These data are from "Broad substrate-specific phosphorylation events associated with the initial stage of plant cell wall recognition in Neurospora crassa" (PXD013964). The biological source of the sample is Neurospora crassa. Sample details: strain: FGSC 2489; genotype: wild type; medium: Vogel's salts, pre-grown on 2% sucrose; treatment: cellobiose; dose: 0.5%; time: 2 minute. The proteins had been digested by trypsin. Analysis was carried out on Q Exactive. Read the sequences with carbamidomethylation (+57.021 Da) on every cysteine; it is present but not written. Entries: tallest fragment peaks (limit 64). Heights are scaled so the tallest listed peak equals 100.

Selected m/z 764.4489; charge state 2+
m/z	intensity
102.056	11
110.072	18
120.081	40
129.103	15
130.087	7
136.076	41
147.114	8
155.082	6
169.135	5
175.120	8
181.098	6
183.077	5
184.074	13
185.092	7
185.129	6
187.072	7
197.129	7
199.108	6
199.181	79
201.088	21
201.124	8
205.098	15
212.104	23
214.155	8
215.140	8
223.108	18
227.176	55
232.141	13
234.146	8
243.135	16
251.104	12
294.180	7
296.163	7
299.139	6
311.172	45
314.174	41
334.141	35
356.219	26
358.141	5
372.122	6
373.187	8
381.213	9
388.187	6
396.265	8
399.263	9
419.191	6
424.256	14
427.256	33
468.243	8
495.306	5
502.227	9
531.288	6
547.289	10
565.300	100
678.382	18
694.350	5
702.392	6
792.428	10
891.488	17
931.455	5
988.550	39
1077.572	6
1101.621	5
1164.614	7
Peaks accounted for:
- y1, 147.114
- y2, 234.146
- y3, 381.213
- y4, 468.243
- y5, 565.300
- y6, 678.382
- y8, 891.488
- y9, 988.550
- y10, 1101.621
- b2, 227.176
- b3, 356.219
- b4, 427.256
- y1-H2O, 129.103
- y1-NH3, 130.087
- y5-H2O, 547.289
- a2, 199.181
- a4, 399.263
- internal-EA-H2O, 183.077
- internal-PS, 185.092
- internal-AL, 185.129
- internal-EA, 201.088
- internal-PN, 212.104
- internal-IE-CO, 215.140
- internal-IE, 243.135
- internal-IEA-H2O, 296.163
- internal-PNV, 311.172
- internal-IEA, 314.174
- internal-PSFS, 419.191
- internal-LPNV, 424.256
- E immonium, 102.056
- F immonium, 120.081
Peptide: LIEALPNVLPSFSK
Conf.: almost certain
Mods: none
Molecular formula: C72H118N16O20
Calculated mass: 1526.8708 Da
Precursor mass error: +8.1 ppm
Backbone bonds with an ion: 11 of 13
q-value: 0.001
From protein: NADH:ubiquinone reductase (non-electrogenic) (nde-2, Q7S2Y9)
Precursor neutral mass: 1526.883 Da
Cleavage: one end was not made by the enzyme